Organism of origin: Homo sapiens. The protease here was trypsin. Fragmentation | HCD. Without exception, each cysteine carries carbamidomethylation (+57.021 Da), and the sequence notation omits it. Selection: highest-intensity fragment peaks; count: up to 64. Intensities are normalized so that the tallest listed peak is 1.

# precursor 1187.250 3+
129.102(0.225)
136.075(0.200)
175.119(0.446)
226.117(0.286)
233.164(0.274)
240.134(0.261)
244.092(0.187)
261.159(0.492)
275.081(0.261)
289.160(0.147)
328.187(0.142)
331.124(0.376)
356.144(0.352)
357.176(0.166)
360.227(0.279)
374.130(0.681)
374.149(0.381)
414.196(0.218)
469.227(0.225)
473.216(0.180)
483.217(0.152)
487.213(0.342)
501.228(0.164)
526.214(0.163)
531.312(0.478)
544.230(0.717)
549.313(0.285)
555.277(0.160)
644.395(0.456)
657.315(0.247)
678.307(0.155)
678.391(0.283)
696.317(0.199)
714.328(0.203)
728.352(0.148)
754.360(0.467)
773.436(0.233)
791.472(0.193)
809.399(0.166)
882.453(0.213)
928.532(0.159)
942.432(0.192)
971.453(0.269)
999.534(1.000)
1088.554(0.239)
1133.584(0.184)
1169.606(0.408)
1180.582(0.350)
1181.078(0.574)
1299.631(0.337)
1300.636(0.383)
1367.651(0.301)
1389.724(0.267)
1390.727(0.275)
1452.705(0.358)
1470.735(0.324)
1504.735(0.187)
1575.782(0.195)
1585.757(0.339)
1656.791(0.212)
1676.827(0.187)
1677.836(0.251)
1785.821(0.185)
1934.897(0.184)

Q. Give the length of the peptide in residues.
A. The peptide is 33 residues long.

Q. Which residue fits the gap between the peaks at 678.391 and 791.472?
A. The step is 113.081; leucine or isoleucine (L/I) has residue mass 113.084 and matches it.

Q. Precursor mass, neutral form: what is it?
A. 3558.728 Da, i.e. (m/z − 1.00728) × 3.

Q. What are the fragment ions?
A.
  175.119 y(1) +R
  678.391 y(5)
  791.472 y(6) +I
  928.532 y(7) +H
  1088.554 y(8) +C
  1389.724 y(11) +STL
  1504.735 y(12) +D
  1575.782 y(13) +A
  1676.827 y(14) +T
  1934.897 y(16) +EE
  1180.582 y(21)(2+)
  374.130 b(4)
  487.213 b(5) +L
  544.230 b(6) +G
  657.315 b(7) +I
  728.352 b(8) +A
  526.214 b(6)-18
  809.399 b(9)-18
  240.134 int(PAA)
  244.092 int(AGD)
  357.176 int(AGDL)
  374.149 int(VCN)
  473.216 int(VCNV)
  555.277 int(PAASVE)
  136.075 immonium Y
  1181.078 y(21)(2+)+i
  1390.727 y(11)+i
  1677.836 y(14)+i

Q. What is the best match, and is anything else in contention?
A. (+43.01)-SAGDLGIAVCNVPAASVEETADSTLCHILNLYR
Conf.: confident

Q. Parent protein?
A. C-terminal-binding protein 1 (CTBP1, Q13363), residues 109 to 141.

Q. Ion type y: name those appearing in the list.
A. y1, y5, y6, y7, y8, y11, y12, y13, y14, y16 and y21.

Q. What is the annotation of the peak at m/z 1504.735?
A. Assignment for m/z 1504.735: y(12), i.e. the last 12 residues (DSTLCHILNLYR), charge 1+.